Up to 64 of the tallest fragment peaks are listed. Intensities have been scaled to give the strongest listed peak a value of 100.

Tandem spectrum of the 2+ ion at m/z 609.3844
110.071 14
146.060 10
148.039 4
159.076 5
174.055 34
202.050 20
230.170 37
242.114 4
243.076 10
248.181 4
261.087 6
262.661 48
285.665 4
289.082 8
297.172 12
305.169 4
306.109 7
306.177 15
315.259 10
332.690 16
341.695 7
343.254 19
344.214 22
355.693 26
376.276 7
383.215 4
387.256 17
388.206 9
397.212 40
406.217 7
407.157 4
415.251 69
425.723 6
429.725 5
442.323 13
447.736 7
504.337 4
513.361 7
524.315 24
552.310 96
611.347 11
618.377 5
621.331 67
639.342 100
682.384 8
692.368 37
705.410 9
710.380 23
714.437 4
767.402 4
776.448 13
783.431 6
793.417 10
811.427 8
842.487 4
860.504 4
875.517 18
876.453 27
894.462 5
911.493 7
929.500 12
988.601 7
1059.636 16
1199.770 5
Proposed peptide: (tmt)-LVASNQK(tmt)
Posterior probability: 90%
Lower-ranked matches: -
Mods: a TMT 6/10/11-plex tag on the N-terminus and a TMT 6/10/11-plex tag on K7
Calculated mass: 1216.7545 Da
Backbone bonds with an ion: 6 of 6
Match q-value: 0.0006
Order not fixed by the main ion series: none
Assigned peaks:
- 230.170: cleaved tag
- 315.259: a1
- 343.254: b1
- 376.276: y1
- 442.323: b2
- 504.337: y2
- 513.361: b3
- 618.377: y3
- 705.410: y4
- 714.437: b5
- 776.448: y5
- 842.487: b6
- 875.517: y6

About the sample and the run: Taxon: Canis lupus familiaris. APEX2 biotin-phenol labelling, SP3 digestion with trypsin, TMT10plex labelling, high-pH fractionation into 6 fractions, nanoLC on Orbitrap Fusion Lumos, data-dependent acquisition. Sample details: strain: MDCK-II. The proteins underwent trypsin digestion. Instrument of acquisition: Orbitrap Fusion Lumos.